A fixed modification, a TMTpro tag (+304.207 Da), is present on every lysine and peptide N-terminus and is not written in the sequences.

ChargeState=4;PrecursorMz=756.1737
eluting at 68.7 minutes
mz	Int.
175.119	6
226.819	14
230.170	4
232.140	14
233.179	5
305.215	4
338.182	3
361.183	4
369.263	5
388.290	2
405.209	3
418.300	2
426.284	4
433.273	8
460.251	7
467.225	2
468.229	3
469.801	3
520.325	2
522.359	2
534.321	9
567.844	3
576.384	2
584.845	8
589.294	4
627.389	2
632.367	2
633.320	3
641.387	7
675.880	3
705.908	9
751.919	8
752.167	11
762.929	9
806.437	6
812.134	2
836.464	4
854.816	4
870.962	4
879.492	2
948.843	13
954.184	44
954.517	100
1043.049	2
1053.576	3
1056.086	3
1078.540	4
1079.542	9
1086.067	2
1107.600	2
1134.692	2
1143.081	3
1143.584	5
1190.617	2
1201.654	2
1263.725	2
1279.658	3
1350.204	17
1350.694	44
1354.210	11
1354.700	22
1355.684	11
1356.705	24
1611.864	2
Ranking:
1. KNSETLENFSEKLEVEGR (prob. 0.99)
Modifications: only the fixed ones | Formula: C113[13C]21H220N28[15N]6O43 | Explained intensity: 28% | Bonds covered: 16 of 17 | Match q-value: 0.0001 | Neutral mass: 3020.666 Da | Order taken from the database: K12-L13
Assigned peaks:
175.12: y1
232.14: y2
361.18: y3
460.25: y4
589.29: y5
567.84: y7++
1263.73: y8
632.37: y8++
675.88: y9++
1611.86: y11
806.44: y11++
870.96: y12++
1086.07: y16++
1143.08: y17++
369.26: b1++
426.28: b2++
469.80: b3++
534.32: b4++
584.85: b5++
641.39: b6++
705.91: b7++
762.93: b8++
836.46: b9++
854.82: b14+++
751.92: prec-NH3++++
305.22: whole tag
752.17: prec-NH3++++ isotope
1143.58: y17++ isotope

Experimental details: Cleavage enzyme: trypsin. For these measurements the instrument was Orbitrap Fusion Lumos.